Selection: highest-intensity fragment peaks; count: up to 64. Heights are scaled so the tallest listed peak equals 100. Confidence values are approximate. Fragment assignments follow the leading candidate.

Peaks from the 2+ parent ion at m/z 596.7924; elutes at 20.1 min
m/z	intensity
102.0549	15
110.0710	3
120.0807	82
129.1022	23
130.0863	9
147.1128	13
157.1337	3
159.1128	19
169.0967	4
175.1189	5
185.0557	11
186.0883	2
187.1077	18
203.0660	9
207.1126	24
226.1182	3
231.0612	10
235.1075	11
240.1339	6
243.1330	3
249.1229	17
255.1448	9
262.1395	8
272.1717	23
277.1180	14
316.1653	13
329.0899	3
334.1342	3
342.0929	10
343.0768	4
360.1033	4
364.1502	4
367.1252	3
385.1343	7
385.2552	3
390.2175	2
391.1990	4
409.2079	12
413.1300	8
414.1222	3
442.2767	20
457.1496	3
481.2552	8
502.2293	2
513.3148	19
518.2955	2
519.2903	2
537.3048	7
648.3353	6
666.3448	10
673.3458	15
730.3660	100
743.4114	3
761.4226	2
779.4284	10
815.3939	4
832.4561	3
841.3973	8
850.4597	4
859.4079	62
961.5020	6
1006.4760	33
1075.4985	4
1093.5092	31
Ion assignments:
| m/z | ion |
|---|---|
| 102.05 | E immonium |
| 120.08 | F immonium |
| 159.11 | a2 |
| 169.10 | b2-H2O |
| 175.12 | y1 |
| 187.11 | b2 |
| 207.11 | internal-SF-CO |
| 235.11 | internal-SF |
| 249.12 | internal-FE-CO |
| 255.14 | y2-NH3 |
| 272.17 | y2 |
| 277.12 | internal-FE |
| 316.17 | b3-H2O |
| 364.15 | internal-SFE |
| 385.26 | y3 |
| 442.28 | y4 |
| 502.23 | b5-H2O |
| 513.31 | y5 |
| 673.35 | y6 |
| 730.37 | y7 |
| 841.40 | y8-H2O |
| 859.41 | y8 |
| 1006.48 | y9 |
| 1075.50 | y10-H2O |
| 1093.51 | y10 |
Ranking: {"VSFEGC[+57.0215]AGLPR": "99%"}
Calculated monoisotopic mass: 1191.5706 Da; Share of listed intensity explained: 70%; Observed mass: 1191.570 Da

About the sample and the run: Cleaved with trypsin. Spectrometer: Orbitrap Exploris 480.